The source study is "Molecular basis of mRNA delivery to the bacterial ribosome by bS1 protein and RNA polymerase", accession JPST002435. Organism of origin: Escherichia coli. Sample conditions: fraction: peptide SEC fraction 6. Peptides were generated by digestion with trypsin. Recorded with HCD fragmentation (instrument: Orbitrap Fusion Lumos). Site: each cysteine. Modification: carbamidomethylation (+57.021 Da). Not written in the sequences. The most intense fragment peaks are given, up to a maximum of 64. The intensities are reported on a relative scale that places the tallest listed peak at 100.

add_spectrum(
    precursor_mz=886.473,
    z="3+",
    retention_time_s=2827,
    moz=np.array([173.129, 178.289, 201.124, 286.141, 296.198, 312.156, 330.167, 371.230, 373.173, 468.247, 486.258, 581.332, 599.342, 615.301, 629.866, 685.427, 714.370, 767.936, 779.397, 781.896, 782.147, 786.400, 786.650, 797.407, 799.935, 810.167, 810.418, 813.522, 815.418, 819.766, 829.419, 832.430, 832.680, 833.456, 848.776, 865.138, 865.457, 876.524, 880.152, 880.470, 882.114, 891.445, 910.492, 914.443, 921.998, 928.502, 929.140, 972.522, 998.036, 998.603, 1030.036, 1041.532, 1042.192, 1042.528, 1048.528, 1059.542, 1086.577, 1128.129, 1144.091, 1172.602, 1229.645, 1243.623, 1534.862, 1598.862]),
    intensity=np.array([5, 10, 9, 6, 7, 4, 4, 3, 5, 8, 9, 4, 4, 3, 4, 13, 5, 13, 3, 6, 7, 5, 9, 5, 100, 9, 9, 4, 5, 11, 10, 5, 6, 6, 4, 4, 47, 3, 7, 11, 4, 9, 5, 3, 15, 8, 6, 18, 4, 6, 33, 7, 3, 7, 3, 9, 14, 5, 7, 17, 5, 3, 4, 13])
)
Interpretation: LSLGDLDTLMPQDM(ox)INAKPISAAVK (secure, 99%)
Modifications: oxidation on M14; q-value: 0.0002; Organism: Escherichia coli; Measured neutral mass: 2656.397 Da
Peak identities:
a2 173.129
b2 201.124
int LGD 286.141
b3-H2O 296.198
int LDT-H2O 312.156
int LDT 330.167
b4 371.230
int SLGD 373.173
b5-H2O 468.247
b5 486.258
b6-H2O 581.332
b6 599.342
y12++ 629.866
y7 685.427
b7 714.370
y15-CH4SO++ 767.936
b8-H2O 797.407
y15++ 799.935
y8 813.522
b8 815.418
y23+++ 819.766
y16-CH4SO++ 833.456
y24+++ 848.776
precursor-CH4SO+++ 865.138
y16++ 865.457
precursor-H2O+++ 880.470
b9-H2O 910.492
y17++ 921.998
b9 928.502
y18++ 972.522
y19-CH4SO++ 998.036
y10 998.603
y19++ 1030.036
b10-H2O 1041.532
b10-H2O isotope 1042.528
b10 1059.542
y20++ 1086.577
y21++ 1144.091
y22++ 1172.602
y15-CH4SO 1534.862
y15 1598.862